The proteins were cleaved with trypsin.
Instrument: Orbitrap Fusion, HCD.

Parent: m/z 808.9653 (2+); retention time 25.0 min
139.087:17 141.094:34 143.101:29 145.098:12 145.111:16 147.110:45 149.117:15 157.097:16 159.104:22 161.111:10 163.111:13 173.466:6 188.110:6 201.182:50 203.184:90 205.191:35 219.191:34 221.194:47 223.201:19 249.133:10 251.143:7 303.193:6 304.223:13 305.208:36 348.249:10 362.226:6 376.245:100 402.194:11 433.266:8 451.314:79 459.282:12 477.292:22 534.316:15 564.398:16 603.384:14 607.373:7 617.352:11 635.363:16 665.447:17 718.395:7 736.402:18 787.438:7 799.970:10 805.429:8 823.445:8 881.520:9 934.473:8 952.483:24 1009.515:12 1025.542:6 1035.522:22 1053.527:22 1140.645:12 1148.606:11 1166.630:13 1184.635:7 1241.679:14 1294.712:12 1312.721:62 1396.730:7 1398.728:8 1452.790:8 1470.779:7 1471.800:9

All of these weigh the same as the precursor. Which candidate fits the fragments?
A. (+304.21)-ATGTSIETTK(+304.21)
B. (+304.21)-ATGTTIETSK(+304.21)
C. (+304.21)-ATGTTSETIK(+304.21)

C; (+304.21)-ATGTTSETIK(+304.21).

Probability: 99%
Identified fragments:
| m/z | ion |
|---|---|
| 305.21 | intact tag |
| 348.25 | a1 |
| 376.25 | b1 |
| 451.31 | y1 |
| 459.28 | b2-H2O |
| 477.29 | b2 |
| 534.32 | b3 |
| 564.40 | y2 |
| 617.35 | b4-H2O |
| 635.36 | b4 |
| 665.45 | y3 |
| 718.40 | b5-H2O |
| 736.40 | b5 |
| 799.97 | p-H2O++ |
| 805.43 | b6-H2O |
| 823.45 | b6 |
| 881.52 | y5 |
| 934.47 | b7-H2O |
| 952.48 | b7 |
| 1025.54 | a8 |
| 1035.52 | b8-H2O |
| 1053.53 | b8 |
| 1140.65 | y8 |
| 1148.61 | b9-H2O |
| 1166.63 | b9 |
| 1241.68 | y9 |